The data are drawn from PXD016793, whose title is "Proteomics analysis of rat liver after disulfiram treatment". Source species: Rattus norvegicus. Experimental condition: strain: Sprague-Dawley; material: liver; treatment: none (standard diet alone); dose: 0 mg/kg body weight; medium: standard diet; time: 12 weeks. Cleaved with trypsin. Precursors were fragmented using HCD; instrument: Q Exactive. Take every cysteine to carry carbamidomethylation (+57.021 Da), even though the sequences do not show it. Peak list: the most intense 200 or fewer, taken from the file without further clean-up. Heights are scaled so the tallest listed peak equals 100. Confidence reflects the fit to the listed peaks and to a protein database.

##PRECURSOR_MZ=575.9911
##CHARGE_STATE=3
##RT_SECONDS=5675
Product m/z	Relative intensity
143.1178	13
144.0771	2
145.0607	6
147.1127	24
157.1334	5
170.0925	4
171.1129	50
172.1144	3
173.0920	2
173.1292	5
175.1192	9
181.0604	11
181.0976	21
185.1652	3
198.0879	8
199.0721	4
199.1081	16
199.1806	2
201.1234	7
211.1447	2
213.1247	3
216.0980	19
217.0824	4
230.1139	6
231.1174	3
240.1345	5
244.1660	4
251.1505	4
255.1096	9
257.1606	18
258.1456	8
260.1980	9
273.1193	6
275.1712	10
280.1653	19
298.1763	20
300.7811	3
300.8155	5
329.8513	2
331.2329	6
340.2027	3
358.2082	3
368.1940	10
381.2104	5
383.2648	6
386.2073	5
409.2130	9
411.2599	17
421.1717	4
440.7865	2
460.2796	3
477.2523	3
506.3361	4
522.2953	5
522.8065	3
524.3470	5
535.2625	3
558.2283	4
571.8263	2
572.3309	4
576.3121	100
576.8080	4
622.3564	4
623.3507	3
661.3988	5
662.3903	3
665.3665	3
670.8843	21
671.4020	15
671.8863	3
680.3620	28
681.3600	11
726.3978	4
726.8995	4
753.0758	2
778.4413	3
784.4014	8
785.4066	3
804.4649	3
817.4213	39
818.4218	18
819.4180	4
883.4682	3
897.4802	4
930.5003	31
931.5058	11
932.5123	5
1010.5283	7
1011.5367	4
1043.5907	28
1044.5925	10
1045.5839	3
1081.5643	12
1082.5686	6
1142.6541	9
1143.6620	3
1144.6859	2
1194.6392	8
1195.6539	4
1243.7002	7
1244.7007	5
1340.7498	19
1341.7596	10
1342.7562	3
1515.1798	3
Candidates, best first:
- LGSQPTVILHGYEAIK: 99%
Chemical formula: C79H128N20O23
Bond coverage: 14 of 15
Cleavage: one end was not made by the enzyme
Order not fixed by the main ion series: L1-G2
Peak annotations: 147.1127: y1; 260.1980: y2; 331.2329: y3; 460.2796: y4; 623.3507: y5; 680.3620: y6; 817.4213: y7; 409.2130: y7(2+); 930.5003: y8; 1043.5907: y9; 522.2953: y9(2+); 1142.6541: y10; 571.8263: y10(2+); 1243.7002: y11; 622.3564: y11(2+); 1340.7498: y12; 670.8843: y12(2+); 778.4413: y14(2+); 171.1129: b2; 258.1456: b3; 386.2073: b4; 726.3978: y13-NH3(2+); 240.1345: b3-H2O; 368.1940: b4-H2O; 665.3665: b7-H2O; 143.1178: a2; 358.2082: a4; 145.0607: internal GS; 173.1292: internal TV-CO; 181.0976: internal PT-H2O; 198.0879: internal SQ-H2O; 199.1081: internal PT; 201.1234: internal TV; 216.0980: internal SQ; 251.1505: internal LH; 255.1096: internal GSQ-H2O; 273.1193: internal GSQ; 280.1653: internal PTV-H2O; 298.1763: internal PTV; 411.2599: internal PTVI; 421.1717: internal GYEA; 524.3470: internal PTVIL; 661.3988: internal PTVILH; 172.1144: b2+i; 681.3600: y6+i; 726.8995: y13-NH3(2+)+i; 818.4218: y7+i; 819.4180: y7+2i; 931.5058: y8+i; 932.5123: y8+2i; 1044.5925: y9+i; 1143.6620: y10+i; 1244.7007: y11+i; 1341.7596: y12+i; 1342.7562: y12+2i